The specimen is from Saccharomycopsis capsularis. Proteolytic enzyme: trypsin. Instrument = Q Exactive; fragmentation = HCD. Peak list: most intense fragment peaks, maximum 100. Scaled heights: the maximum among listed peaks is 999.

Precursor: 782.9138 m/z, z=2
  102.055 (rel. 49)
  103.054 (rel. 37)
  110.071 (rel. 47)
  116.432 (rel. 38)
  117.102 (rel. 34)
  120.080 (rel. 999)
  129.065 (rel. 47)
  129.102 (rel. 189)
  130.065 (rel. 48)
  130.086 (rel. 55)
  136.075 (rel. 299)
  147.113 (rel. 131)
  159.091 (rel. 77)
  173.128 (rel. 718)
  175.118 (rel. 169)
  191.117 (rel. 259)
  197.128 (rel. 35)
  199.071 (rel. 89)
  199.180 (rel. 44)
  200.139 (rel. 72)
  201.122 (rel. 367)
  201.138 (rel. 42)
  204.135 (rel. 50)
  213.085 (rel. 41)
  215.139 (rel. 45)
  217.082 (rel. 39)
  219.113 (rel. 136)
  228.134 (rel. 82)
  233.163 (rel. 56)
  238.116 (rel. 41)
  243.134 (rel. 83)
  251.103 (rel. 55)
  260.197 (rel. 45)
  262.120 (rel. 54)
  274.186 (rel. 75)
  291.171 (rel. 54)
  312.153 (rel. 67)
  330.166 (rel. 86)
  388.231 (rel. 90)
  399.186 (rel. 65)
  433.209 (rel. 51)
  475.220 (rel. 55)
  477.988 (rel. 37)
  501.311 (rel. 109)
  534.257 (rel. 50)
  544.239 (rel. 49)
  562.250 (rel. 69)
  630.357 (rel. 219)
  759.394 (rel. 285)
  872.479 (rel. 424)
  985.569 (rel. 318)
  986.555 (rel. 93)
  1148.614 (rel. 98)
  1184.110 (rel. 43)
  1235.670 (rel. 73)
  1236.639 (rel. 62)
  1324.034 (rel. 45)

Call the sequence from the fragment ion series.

A neutral mass of 1563.813 Da follows from the precursor at m/z 782.9138 with charge 2+.

y ladder from the C-terminus, baseline water + proton = 19.018:
y1 175.118: +156.100 = R
y2 274.186: +99.068 = V
y3 388.231: +114.045 = N
y4 501.311: +113.080 = L/I
y5 630.357: +129.046 = E
y6 759.394: +129.037 = E
y7 872.479: +113.085 = L/I
y8 985.569: +113.090 = L/I
y9 1148.614: +163.045 = Y
Interval from the last y ion to the full peptide (MH+): 416.21 = unidentified residues

b ladder (N-terminus first), start = proton (1.007):
b2 201.122: +200.115 = possibly L/I + S, or T + V
b3 330.166: +129.044 = E

From b 330.166, y 1148.614 and the neutral mass: 87.05 = S

These singly charged ions give only part of the sequence: [200.115 Da]ESYLLEELNVR. L stands for leucine or isoleucine, which have the same mass.

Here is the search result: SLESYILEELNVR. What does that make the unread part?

- SL: calculated 200.116, observed 200.115
Whole peptide: calculated 1563.814 Da, measured 1563.813.

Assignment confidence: 99%
Peak annotations: 102.055 (immonium E); 136.075 (immonium Y); 173.128 (a2+); 175.118 (y1+); 199.071 (internal ES-H2O); 200.139 (internal LN-CO); 201.122 (b2+); 215.139 (internal LE-CO); 217.082 (internal ES); 228.134 (internal LN); 243.134 (internal LE); 251.103 (internal SY); 274.186 (y2+); 312.153 (b3-H2O+); 330.166 (b3+); 388.231 (y3+); 399.186 (b4-H2O+); 501.311 (y4+); 562.250 (b5-H2O+); 630.357 (y5+); 759.394 (y6+); 872.479 (y7+); 985.569 (y8+); 1148.614 (y9+); 1235.670 (y10+)